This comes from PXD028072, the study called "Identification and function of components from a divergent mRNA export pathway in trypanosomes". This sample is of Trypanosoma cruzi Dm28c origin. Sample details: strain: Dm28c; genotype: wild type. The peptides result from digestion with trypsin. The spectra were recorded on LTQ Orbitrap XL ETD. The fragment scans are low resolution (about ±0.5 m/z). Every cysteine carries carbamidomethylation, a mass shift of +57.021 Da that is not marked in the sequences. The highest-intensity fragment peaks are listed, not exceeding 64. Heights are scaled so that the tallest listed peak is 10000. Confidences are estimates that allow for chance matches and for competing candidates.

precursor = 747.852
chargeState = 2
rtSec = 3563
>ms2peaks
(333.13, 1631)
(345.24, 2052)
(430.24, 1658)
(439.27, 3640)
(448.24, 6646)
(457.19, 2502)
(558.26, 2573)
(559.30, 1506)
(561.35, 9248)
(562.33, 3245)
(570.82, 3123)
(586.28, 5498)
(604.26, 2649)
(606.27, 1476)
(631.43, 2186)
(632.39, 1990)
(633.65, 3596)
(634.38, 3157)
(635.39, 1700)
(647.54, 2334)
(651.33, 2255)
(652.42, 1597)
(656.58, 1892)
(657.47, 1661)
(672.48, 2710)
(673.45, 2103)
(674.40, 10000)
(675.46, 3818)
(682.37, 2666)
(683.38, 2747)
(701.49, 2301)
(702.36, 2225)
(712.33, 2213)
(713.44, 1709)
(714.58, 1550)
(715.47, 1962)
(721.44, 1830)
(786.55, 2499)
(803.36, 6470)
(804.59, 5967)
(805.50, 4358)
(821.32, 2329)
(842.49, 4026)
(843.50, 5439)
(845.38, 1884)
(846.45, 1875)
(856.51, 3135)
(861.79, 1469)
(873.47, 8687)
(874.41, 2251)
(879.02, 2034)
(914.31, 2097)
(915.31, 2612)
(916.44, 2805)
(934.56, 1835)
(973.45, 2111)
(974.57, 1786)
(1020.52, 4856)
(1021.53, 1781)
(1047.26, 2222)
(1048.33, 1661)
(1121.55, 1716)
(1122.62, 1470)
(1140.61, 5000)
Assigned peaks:
333.13 → y3
448.24 → y4
561.35 → y5
674.40 → y6
873.47 → y8
1020.52 → y9
1121.55 → y10
683.38 → y12 2+
821.32 → b7
934.56 → b8
430.24 → y4-H2O
457.19 → b4-H2O
604.26 → b5-H2O
803.36 → b7-H2O
916.44 → b8-H2O
562.33 → y5 isotope
675.46 → y6 isotope
874.41 → y8 isotope
1021.53 → y9 isotope
1122.62 → y10 isotope
Putative IDs:
1. EDETFQALIDDAK [almost certain, 99%]
Formula: C64H99N15O26; Cleavages seen: 8 of 12; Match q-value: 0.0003; Taxon: Trypanosoma cruzi